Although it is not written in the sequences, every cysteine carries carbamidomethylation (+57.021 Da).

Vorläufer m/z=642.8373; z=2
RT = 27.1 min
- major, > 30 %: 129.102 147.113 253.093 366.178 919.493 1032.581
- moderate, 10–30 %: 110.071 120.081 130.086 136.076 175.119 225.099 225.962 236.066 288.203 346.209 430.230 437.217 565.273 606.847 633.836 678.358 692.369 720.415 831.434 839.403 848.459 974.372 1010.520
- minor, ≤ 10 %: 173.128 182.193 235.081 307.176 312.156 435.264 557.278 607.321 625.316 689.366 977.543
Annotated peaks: 253.09: b(2)+ | 919.49: y(8)+ | 366.18: b(3)+ | 129.10: y(1)-H2O+ | 1032.58: y(9)+ | 147.11: y(1)+ | 110.07: imm(H) | 120.08: imm(F) | 130.09: y(1)-NH3+ | 848.46: y(7)+ | 565.27: b(5)+ | 720.42: y(6)+ | 1010.52: b(9)+ | 678.36: b(6)+ | 437.22: b(4)+ | 225.10: a(2)+ | 346.21: y(3)+ | 831.43: y(7)-NH3+ | 633.84: precursor-H2O++ | 235.08: b(2)-H2O+ | 607.32: y(5)+
Call: DHLAQLFNAQK
How sure: 99%
Runners-up: none close
Molecular formula: C57H89N17O17
Theoretical neutral mass: 1283.6622 Da
Matched intensity: 67%
Measured neutral mass: 1283.660 Da

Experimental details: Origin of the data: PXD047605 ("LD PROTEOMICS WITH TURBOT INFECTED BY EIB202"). The sample was taken from Scophthalmus maximus. The peptides result from digestion with trypsin. MS instrument: Q Exactive HF | fragmentation: HCD.